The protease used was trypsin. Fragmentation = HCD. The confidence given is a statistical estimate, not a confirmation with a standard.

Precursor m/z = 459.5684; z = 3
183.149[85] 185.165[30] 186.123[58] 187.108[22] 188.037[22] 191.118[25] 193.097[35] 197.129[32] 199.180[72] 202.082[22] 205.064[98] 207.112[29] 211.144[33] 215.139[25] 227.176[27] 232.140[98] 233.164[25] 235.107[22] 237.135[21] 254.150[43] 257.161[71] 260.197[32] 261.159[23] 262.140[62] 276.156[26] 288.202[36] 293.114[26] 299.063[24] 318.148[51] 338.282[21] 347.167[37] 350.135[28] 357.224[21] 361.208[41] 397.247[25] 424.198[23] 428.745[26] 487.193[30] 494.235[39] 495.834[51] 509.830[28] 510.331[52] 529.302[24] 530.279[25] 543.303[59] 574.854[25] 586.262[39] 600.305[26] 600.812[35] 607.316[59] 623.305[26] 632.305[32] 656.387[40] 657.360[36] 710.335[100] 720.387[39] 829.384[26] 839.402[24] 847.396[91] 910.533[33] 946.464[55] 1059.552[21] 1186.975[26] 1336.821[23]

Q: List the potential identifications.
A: IGM(+15.99)IVHSFDVDK
Match probability: 99%

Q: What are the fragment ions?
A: b3-64 at 254.15, y2 at 262.14, b3 at 318.15, int SFD at 350.14, y3 at 361.21, y7^2+ at 424.20, int HSFD at 487.19, y9^2+ at 530.28, y11-64^2+ at 600.31, y11-64^2+ 13C at 600.81, y5 at 623.31, y11^2+ at 632.31, y6 at 710.34, y7-18 at 829.38, y7 at 847.40, y8 at 946.46, y9 at 1059.55

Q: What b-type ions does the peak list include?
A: b3.

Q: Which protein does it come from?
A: TonB-dependent receptor-related protein (CT0935, Q8KDV9), residues 263 to 274.